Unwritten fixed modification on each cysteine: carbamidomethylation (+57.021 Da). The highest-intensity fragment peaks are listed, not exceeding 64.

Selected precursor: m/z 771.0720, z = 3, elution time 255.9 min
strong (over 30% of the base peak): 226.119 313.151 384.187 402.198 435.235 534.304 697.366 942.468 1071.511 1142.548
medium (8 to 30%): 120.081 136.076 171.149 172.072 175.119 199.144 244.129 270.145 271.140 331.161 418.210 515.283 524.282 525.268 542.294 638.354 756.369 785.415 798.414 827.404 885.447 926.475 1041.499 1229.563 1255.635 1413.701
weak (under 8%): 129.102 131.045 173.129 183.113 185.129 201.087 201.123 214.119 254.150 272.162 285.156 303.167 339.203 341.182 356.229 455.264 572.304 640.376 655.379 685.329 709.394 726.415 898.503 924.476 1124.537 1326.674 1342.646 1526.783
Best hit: [Carbamyl]-SLSALGNVISALAEGSTYVPYR
Match probability: 99%
Formula: C102H163N27O34 | Calculated mass: 2310.1856 Da | Precursor mass error: +3.7 ppm | Matched intensity: 81% | Backbone bonds with an ion: 19 of 21 | Source protein: Kinesin-1 heavy chain (KIF5B, P33176) | Residues the ladder does not order: N7-V8, P20-Y21
What each peak is: b1 at 131.045, immonium Y at 136.076, int(GN) at 172.072, int(LS-CO) at 173.129, y1 at 175.119, int(LS-H2O) at 183.113, int(AL) at 185.129, int(AE) at 201.087, int(LS) at 201.123, int(NV) at 214.119, b2-H2O at 226.119, b2 at 244.129, int(LSA-H2O) at 254.150, int(GNV) at 271.140, int(LSA) at 272.162, int(LGN) at 285.156, a3 at 303.167, b3-H2O at 313.151, b3 at 331.161, b4-H2O at 384.187, b4 at 402.198, y3-NH3 at 418.210, y3 at 435.235, b5 at 515.283, y4 at 534.304, b6 at 572.304, y5 at 697.366, b8 at 785.415, y6 at 798.414, y7 at 885.447, b9 at 898.503, y8 at 942.468, y9 at 1071.511, y10-H2O at 1124.537, y10 at 1142.548, y11 at 1255.635, y12 at 1326.674, y13 at 1413.701, y14 at 1526.783

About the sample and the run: The analysed material came from Homo sapiens. Conditions of this sample: material: cell line; strain: KURAMOCHI. Protein digestion was performed with trypsin. For these spectra the fragmentation method was HCD.